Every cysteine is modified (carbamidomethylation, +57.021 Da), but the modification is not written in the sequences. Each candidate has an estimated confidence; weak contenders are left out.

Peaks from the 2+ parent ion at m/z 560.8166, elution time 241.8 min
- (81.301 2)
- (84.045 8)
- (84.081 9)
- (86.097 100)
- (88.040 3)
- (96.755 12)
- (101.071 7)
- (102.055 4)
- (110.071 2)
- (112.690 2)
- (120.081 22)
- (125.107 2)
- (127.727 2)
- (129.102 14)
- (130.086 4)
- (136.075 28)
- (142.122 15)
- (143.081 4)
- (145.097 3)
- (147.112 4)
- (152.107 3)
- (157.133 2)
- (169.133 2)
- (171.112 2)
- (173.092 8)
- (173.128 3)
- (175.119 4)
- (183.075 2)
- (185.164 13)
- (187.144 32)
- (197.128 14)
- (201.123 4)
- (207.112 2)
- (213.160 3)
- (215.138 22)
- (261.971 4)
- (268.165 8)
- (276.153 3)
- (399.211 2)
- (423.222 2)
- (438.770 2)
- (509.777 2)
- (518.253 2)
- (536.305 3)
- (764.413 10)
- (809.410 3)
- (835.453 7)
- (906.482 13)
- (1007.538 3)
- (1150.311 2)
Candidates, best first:
#1 LTAALDLFEK (99%)
PTMs: none
Formula: C52H85N11O16
Error: +1.0 ppm
Explained intensity: 70%
Bonds covered: 8 of 9
Measured neutral mass: 1119.619 Da
Assignments:
- (81.301 2) = ?
- (84.045 8) = immonium E-H2O
- (84.081 9) = immonium K-NH3
- (86.097 100) = immonium L/I
- (88.040 3) = immonium D
- (96.755 12) = ?
- (101.071 7) = ?
- (102.055 4) = immonium E
- (110.071 2) = ?
- (112.690 2) = ?
- (120.081 22) = immonium F
- (125.107 2) = ?
- (127.727 2) = ?
- (129.102 14) = y(1)-H2O
- (130.086 4) = y(1)-NH3
- (136.075 28) = ?
- (142.122 15) = ?
- (143.081 4) = AA internal
- (145.097 3) = TA-CO internal
- (147.112 4) = y(1)
- (152.107 3) = ?
- (157.133 2) = ?
- (169.133 2) = ?
- (171.112 2) = ?
- (173.092 8) = TA internal
- (173.128 3) = ?
- (175.119 4) = ?
- (183.075 2) = ?
- (185.164 13) = ?
- (187.144 32) = a(2)
- (197.128 14) = b(2)-H2O
- (201.123 4) = ?
- (207.112 2) = ?
- (213.160 3) = ?
- (215.138 22) = b(2)
- (261.971 4) = ?
- (268.165 8) = b(3)-H2O
- (276.153 3) = y(2)
- (399.211 2) = ?
- (423.222 2) = y(3)
- (438.770 2) = ?
- (509.777 2) = ?
- (518.253 2) = ?
- (536.305 3) = y(4)
- (764.413 10) = y(6)
- (809.410 3) = ?
- (835.453 7) = y(7)
- (906.482 13) = y(8)
- (1007.538 3) = y(9)
- (1150.311 2) = ?

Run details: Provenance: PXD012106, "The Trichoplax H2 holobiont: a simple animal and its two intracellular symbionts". Organism of origin: Trichoplax sp. H2. Conditions of this sample: material: whole animals. Digest: trypsin. Fragmentation: HCD; instrument: Q Exactive.